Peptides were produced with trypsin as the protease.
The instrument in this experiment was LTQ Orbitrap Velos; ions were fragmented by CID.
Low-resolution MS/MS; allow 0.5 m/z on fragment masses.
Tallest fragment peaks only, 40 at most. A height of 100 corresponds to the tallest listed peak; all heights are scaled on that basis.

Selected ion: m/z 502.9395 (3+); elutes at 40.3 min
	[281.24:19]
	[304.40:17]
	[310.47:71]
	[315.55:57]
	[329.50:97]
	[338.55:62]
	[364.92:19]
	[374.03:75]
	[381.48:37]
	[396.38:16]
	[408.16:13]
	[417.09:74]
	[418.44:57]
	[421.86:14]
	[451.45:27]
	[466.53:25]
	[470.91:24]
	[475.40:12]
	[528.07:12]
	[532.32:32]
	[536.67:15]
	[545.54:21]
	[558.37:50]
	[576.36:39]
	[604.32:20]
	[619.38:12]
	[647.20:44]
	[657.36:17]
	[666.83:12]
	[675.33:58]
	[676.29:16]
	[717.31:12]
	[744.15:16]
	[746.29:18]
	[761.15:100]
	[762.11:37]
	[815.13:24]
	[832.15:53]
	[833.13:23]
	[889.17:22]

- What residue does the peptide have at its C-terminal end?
  Arginine (R).

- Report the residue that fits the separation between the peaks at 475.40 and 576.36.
  The distance between the peaks is 100.96, which fits the residue mass of threonine (T), 101.05.

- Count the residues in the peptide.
  11 residues long.

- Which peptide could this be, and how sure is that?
  (itraq8)-IGTVANDDLER
Match probability: 0.99
Also possible: n/a

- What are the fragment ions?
  364.92  b5-H2O(2+)
374.03  b5(2+)
381.48  y6(2+)
417.09  y3
421.86  b6-H2O(2+)
466.53  y8(2+)
475.40  b2
532.32  y4
545.54  y10(2+) or b8(2+)
576.36  b3
647.20  y5
657.36  b4-H2O
666.83  b10(2+)
675.33  b4
676.29  b4 M+1
746.29  b5
761.15  y6
762.11  y6 M+1
832.15  y7
833.13  y7 M+1

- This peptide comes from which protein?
  NBAS subunit of NRZ tethering complex (Nbas, F1M0U5, Rattus norvegicus), residues 1492 to 1502 (not unique: other genes encoding it, 1).

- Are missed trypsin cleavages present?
  Missed sites: 0.